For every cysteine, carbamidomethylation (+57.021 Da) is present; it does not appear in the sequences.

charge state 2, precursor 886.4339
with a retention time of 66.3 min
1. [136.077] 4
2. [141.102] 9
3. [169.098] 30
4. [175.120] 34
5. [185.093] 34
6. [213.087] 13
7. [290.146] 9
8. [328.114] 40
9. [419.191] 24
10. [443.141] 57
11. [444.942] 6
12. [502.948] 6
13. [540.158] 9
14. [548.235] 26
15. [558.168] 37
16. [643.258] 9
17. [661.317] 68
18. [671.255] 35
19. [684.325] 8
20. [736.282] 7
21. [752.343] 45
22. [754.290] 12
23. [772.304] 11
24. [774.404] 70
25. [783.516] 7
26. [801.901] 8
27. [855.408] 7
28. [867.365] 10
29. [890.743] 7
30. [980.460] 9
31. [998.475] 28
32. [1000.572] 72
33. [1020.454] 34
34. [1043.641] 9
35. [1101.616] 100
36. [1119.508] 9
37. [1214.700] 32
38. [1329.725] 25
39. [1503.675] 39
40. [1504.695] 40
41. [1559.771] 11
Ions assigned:
175.120 y1 +R
290.146 y2 +D
419.191 y3 +E
548.235 y4 +E
661.317 y5 +L
774.404 y6 +I
1000.572 y8 +LL
1101.616 y9 +T
1214.700 y10 +L
1329.725 y11 +D
1559.771 y13 +DD
213.087 b2 +DP
328.114 b3 +D
443.141 b4 +D
558.168 b5 +D
671.255 b6 +L
772.304 b7 +T
998.475 b9 +LL
540.158 b5-H2O
754.290 b7-H2O
867.365 b8-H2O
980.460 b9-H2O
185.093 a2
643.258 a6
Ranked matches:
1. DPDDDLTLLILEEDR, probability 0.99
Mods: none
Theoretical neutral mass: 1770.8523 Da
Precursor mass error: +0.5 ppm
Matched intensity: 74%
Backbone bonds with an ion: 12 of 14
Residues the ladder does not order: D1-P2

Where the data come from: This sample is of Homo sapiens origin. The proteins had been digested by trypsin. Fragmentation used: HCD.